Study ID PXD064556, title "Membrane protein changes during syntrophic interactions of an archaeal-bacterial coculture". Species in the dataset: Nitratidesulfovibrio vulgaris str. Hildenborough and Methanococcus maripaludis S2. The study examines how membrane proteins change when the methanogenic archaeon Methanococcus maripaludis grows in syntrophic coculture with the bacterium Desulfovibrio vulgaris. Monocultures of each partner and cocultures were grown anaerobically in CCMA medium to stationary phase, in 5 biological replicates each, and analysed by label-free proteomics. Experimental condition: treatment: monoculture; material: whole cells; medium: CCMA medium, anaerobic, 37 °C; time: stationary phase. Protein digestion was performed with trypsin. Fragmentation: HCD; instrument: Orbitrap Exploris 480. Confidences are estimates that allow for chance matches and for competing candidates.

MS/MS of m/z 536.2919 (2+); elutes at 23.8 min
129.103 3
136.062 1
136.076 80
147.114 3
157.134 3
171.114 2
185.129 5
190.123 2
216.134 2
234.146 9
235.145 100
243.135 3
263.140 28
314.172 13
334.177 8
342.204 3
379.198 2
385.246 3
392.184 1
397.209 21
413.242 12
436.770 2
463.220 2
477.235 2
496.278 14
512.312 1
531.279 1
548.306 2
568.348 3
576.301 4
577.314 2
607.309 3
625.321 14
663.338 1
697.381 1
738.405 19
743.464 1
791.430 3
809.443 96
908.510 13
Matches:
- YVALEVYSK: high, 99%
Molecular formula: C51H78N10O15
Monoisotopic mass: 1070.5648 Da
Intensity explained: 95%
Protein match: Conserved hypothetical archaeal protein (MMP1070, Q6LYC1)
Location: 92-100
Measured neutral mass: 1070.569 Da
Explained peaks: {"235.145": "a2", "809.443": "y7", "136.076": "imm. Y", "263.140": "b2", "397.209": "y3", "738.405": "y6", "496.278": "y4", "625.321": "y5", "314.172": "ALE internal", "908.510": "y8", "413.242": "VALE internal", "234.146": "y2", "334.177": "b3", "185.129": "AL internal", "576.301": "b5", "791.430": "y7-18", "342.204": "LEV internal", "129.103": "y1-18", "147.114": "y1", "607.309": "y5-18", "157.134": "AL-28 internal", "243.135": "LE internal", "548.306": "a5", "379.198": "y3-18", "216.134": "y2-18", "171.114": "VA internal", "392.184": "EVY internal"}